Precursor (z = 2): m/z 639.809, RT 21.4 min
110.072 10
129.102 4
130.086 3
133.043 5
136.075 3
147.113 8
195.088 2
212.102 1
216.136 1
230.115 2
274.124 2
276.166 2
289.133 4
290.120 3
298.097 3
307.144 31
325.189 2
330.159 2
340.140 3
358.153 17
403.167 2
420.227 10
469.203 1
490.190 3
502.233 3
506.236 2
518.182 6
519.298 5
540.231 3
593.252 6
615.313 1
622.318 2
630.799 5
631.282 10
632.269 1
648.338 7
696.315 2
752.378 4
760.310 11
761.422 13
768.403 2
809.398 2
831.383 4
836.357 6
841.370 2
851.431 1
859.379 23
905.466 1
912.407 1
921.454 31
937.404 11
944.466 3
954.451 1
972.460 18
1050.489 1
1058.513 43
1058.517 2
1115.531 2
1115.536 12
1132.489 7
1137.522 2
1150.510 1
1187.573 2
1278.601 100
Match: YGHC(+57.02)LEVIC(+57.02)K (0.90)
Formula: C55H87N15O16S2
Share of listed intensity explained: 84%
Fragment assignments: 110.072 immonium H | 129.102 y1-H2O | 130.086 y1-NH3 | 133.043 immonium C(cam) | 136.075 immonium Y | 147.113 y1 | 195.088 int(GH) | 274.124 int(C(+57.02)L) | 289.133 y2-H2O | 290.120 y2-NH3 | 298.097 int(HC(+57.02)) | 307.144 y2 | 330.159 a3 | 340.140 b3-H2O | 358.153 b3 | 403.167 int(C(+57.02)LE) | 420.227 y3 | 490.190 a4 | 502.233 int(C(+57.02)LEV) | 518.182 b4 | 519.298 y4 | 630.799 prec-H2O++ | 648.338 y5 | 760.310 b6 | 761.422 y6 | 831.383 a7 | 841.370 b7-H2O | 859.379 b7 | 921.454 y7 | 944.466 a8 | 954.451 b8-H2O | 972.460 b8 | 1058.513 y8 | 1115.536 y9 | 1132.489 b9 | 1278.601 prec

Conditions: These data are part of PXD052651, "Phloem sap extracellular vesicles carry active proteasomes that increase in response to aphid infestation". The biological material was derived from Cucumis melo var. momordica. Sample details: material: phloem sap extracellular vesicles. Protease for the digest: trypsin. Instrument for these spectra: TripleTOF 5600.